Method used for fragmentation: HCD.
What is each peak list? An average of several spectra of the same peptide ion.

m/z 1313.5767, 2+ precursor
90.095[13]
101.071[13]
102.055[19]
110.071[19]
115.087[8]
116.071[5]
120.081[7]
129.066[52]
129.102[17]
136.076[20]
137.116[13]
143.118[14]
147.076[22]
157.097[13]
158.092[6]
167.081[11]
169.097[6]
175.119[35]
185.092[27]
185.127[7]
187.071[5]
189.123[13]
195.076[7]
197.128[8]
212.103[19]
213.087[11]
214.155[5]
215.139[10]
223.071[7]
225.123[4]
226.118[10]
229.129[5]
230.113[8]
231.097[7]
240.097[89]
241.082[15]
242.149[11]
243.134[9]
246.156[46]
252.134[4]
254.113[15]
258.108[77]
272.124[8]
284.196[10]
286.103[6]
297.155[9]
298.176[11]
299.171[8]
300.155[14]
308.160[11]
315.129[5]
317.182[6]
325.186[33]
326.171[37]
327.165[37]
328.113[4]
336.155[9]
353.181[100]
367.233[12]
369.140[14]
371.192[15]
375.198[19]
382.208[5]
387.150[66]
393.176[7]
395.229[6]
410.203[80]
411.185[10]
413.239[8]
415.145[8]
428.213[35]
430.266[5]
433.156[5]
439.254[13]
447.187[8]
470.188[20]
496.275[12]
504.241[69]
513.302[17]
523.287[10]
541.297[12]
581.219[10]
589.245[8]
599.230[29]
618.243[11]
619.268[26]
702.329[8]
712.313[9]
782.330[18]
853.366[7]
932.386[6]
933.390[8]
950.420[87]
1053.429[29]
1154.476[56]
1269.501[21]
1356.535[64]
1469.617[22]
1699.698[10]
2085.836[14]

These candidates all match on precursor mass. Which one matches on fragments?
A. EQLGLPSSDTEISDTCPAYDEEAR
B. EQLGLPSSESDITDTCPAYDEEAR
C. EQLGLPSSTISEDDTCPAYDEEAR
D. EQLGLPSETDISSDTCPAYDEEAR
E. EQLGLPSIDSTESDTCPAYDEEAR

Answer: A
The b and y ions that match come to 19 for A, 16 for B, 16 for C, 17 for D and 17 for E.

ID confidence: very strong
Fragment assignments: {"101.071": "imm Q", "102.055": "a1", "136.076": "imm Y", "157.097": "PS-CO internal", "158.092": "y1-NH3", "167.081": "PS-H2O internal", "169.097": "PA internal", "175.119": "y1", "185.092": "PS internal", "213.087": "TE-H2O internal", "214.155": "QL-CO internal", "215.139": "EI-CO internal", "225.123": "EI-H2O internal", "229.129": "y2-NH3", "230.113": "a2", "231.097": "TE internal", "240.097": "b2-H2O", "241.082": "b2-NH3", "242.149": "QL internal", "243.134": "EI internal", "246.156": "y2", "254.113": "PSS-H2O internal", "258.108": "b2", "272.124": "PSS internal", "284.196": "LGL internal", "298.176": "LPS internal", "299.171": "QLG internal", "353.181": "b3-H2O", "371.192": "b3", "375.198": "y3", "387.150": "PSSD internal", "410.203": "b4-H2O", "411.185": "b4-NH3", "428.213": "b4", "433.156": "SDTE internal", "447.187": "PAYD internal", "504.241": "y4", "513.302": "a5", "523.287": "b5-H2O", "541.297": "b5", "619.268": "y5", "782.330": "y6", "853.366": "y7", "933.390": "y8-NH3", "950.420": "y8", "1053.429": "y9", "1154.476": "y10", "1269.501": "y11", "1356.535": "y12", "1469.617": "y13", "1699.698": "y15", "2085.836": "y19"}